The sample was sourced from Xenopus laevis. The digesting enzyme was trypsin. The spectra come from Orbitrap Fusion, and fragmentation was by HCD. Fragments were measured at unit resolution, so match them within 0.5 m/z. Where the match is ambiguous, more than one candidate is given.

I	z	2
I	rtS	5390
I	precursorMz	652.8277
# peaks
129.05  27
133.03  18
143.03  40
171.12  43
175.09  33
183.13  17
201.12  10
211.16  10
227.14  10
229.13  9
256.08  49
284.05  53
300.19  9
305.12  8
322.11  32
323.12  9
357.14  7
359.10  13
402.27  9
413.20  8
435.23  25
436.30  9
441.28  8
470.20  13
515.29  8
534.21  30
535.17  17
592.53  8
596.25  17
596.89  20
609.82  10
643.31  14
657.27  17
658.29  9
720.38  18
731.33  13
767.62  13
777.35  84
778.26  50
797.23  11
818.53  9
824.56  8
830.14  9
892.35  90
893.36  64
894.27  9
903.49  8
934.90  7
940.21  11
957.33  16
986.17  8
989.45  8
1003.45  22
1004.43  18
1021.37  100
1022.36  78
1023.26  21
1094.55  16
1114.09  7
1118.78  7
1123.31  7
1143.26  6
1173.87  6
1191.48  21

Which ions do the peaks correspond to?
{"143.03": "a2", "171.12": "b2", "175.09": "y1", "256.08": "a3", "284.05": "b3", "305.12": "y2-NH3", "322.11": "y2", "413.20": "b4", "435.23": "y3", "436.30": "y3 isotope", "534.21": "y4", "596.25": "y11++", "720.38": "y6", "777.35": "y7", "778.26": "y7 isotope", "892.35": "y8", "893.36": "y8 isotope", "1003.45": "y9-H2O", "1021.37": "y9", "1022.36": "y9 isotope", "1191.48": "y11"}

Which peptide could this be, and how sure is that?
[Acetyl]-AGLEDGGEVLFR (99%)

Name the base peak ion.
Identity of m/z 1021.37: y9 - the last 9 residues (EDGGEVLFR), charge 1+.

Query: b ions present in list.
b2, b3 and b4.

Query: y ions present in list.
y1, y2, y3, y4, y6, y7, y8, y9 and y11.